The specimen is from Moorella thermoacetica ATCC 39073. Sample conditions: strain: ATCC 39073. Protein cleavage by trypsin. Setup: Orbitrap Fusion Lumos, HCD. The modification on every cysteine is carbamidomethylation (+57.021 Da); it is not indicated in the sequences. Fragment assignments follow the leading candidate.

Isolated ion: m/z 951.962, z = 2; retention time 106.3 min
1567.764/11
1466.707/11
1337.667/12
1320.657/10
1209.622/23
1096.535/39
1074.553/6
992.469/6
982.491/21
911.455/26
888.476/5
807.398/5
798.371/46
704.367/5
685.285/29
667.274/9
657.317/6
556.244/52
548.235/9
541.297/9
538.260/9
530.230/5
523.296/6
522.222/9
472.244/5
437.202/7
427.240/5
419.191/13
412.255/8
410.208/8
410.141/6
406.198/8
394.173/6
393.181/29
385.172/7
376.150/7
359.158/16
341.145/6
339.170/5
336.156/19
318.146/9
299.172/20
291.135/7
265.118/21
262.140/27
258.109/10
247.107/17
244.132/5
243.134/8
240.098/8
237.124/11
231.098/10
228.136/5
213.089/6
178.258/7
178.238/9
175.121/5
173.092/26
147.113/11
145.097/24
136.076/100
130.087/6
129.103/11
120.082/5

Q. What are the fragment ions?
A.
y1-H2O 129.103
y1-NH3 130.087
Y immonium 136.076
a2 145.097
y1 147.113
b2 173.092
int. TE-H2O 213.089
int. LN 228.136
int. TE 231.098
int. YT-CO 237.124
int. EQ-H2O 240.098
int. LE 243.134
y2-H2O 244.132
int. YT-H2O 247.107
int. EQ 258.109
y2 262.140
int. YT 265.118
int. LNA 299.172
b3-H2O 318.146
b3 336.156
int. TEQ-H2O 341.145
int. TEQ 359.158
y3-NH3 376.150
y3 393.181
int. LEY 406.198
int. YMD 410.141
int. LNAI 412.255
b4-H2O 419.191
b4 437.202
int. TEQL 472.244
int. YTEQ 522.222
b5-H2O 548.235
y4 556.244
y5-H2O 667.274
y5 685.285
y6 798.371
y7 911.455
y8 982.491
b9 992.469
y9 1096.535
y10 1209.622
y11-NH3 1320.657
y11 1337.667
y12 1466.707
y13 1567.764

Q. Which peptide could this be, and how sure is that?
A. TAYTEQLNAILEYMDK
Posterior probability: 99%

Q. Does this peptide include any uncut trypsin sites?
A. None present.